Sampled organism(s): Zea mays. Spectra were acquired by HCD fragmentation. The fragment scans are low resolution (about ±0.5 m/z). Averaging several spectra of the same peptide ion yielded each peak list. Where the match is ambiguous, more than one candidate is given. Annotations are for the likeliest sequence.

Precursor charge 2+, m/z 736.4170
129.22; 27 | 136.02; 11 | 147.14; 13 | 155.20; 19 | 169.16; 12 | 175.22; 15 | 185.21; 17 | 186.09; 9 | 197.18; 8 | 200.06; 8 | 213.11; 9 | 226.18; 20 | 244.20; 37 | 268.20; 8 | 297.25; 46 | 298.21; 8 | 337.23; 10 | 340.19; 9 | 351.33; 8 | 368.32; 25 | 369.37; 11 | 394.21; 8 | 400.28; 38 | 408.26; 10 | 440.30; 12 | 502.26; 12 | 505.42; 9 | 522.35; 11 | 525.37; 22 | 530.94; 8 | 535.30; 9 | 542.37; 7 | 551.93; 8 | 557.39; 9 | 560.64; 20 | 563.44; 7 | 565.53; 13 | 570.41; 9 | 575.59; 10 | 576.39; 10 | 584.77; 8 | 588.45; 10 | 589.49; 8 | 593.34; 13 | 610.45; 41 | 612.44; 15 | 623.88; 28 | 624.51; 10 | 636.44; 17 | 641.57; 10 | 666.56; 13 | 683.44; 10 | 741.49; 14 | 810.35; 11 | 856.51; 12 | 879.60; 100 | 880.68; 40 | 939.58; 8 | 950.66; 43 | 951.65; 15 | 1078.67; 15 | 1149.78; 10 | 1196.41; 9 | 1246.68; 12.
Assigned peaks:
- y1-18, 129.22
- y1, 147.14
- b2, 155.20
- b3, 226.18
- y2, 244.20
- y3-18, 297.25
- b5, 394.21
- y9(2+), 440.30
- b6, 522.35
- y5, 525.37
- y11-18(2+), 530.94
- y12(2+), 575.59
- b7, 593.34
- y6, 612.44
- y13(2+), 623.88
- y7, 683.44
- y9, 879.60
- y9 13C, 880.68
- y10, 950.66
- y10 13C, 951.65
- y11, 1078.67
- y12, 1149.78
- y13, 1246.68
Suggested sequence: GPAPAQAPVASPLAPK
Estimated confidence: 0.99
Modifications: none | Matched intensity: 52% | Order taken from the database: G1-P2, P8-V9, P12-A14